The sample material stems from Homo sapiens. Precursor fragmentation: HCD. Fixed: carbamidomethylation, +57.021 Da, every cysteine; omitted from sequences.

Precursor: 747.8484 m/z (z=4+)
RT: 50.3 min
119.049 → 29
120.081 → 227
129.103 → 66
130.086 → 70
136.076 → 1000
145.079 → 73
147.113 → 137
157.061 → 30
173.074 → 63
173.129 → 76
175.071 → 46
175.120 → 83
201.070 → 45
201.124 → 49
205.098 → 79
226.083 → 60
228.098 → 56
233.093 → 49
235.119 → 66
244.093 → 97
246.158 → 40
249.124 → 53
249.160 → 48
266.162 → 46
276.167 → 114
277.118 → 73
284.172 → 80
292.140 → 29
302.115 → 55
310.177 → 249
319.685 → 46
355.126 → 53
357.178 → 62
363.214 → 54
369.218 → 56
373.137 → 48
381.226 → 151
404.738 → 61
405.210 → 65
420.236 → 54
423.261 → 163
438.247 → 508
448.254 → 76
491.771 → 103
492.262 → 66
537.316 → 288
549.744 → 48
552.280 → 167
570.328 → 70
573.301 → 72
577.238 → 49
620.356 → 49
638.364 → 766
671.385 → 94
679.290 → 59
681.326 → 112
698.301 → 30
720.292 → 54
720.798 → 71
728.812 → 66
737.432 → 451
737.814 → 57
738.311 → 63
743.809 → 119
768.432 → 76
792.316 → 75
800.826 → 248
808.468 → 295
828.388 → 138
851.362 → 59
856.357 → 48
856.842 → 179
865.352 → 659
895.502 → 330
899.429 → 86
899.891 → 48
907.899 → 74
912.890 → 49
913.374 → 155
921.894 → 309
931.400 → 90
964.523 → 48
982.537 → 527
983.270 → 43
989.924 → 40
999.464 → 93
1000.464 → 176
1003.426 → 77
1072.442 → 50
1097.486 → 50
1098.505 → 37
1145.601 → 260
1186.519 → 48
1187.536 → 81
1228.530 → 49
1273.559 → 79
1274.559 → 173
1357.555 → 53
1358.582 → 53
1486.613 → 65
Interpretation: GPEGKQ[+0.9840]SRPCMEENELYSSAVTVGPHK (75%) / GPEGKQSRPCMEEN[+0.9840]ELYSSAVTVGPHK (10%) / something else (15%)
Too few site-determining ions to place the modification firmly.
From protein: Docking protein 2 (DOK2, O60496); Protein positions: 123-149; Neutral mass: 2987.364 Da
What each peak is (top candidate):
* 147.113 = y1
* 284.172 = y2
* 381.226 = y3
* 438.247 = y4
* 537.316 = y5
* 638.364 = y6
* 319.685 = y6^2
* 737.432 = y7
* 369.218 = y7^2
* 808.468 = y8
* 404.738 = y8^2
* 895.502 = y9
* 448.254 = y9^2
* 982.537 = y10
* 491.771 = y10^2
* 1145.601 = y11
* 573.301 = y11^2
* 420.236 = y12^3
* 1098.505 = b10
* 1358.582 = b12
* 129.103 = y1-18
* 130.086 = y1-17
* 266.162 = y2-18
* 363.214 = y3-18
* 620.356 = y6-18
* 964.523 = y10-18
* 1187.536 = y21-17^2
* 157.061 = internal-SS-18
* 173.129 = internal-VT-28
* 175.071 = internal-SS
* 201.124 = internal-VT
* 226.083 = internal-EN-18
* 235.119 = internal-PH
* 244.093 = internal-EN
* 292.140 = internal-GPH
* 355.126 = internal-EEN-18
* 357.178 = internal-NEL
* 373.137 = internal-EEN
* 136.076 = immonium Y